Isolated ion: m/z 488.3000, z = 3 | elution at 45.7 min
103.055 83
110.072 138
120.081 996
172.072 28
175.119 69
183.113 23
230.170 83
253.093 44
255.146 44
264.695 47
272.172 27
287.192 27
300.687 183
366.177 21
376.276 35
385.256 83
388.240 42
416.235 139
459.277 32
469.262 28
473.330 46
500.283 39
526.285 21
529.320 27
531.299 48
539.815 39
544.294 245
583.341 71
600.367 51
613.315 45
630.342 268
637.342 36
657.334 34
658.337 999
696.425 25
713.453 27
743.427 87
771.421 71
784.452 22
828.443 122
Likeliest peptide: (tmt)-RVDLIHDLPR (prob. 0.90)
Theoretical neutral mass: 1461.8619 Da; Matched intensity: 21%; Backbone bonds with an ion: 7 of 9; Protein's organism: Mus musculus; Precursor neutral mass: 1461.878 Da
Fragment ions:
  110.072 immonium H
  175.119 y1
  230.170 tag ion
  255.146 y2-NH3
  272.172 y2
  300.687 b3++
  385.256 y3
  500.283 y4
  531.299 b7-NH3++
  539.815 b7++
  583.341 b3-NH3
  600.367 b3
  637.342 y5
  696.425 b4-NH3
  713.453 b4

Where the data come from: The sample derives from Mus musculus. Conditions of this sample: material: skeletal muscle. enzyme=trypsin. Acquired on Q Exactive HF.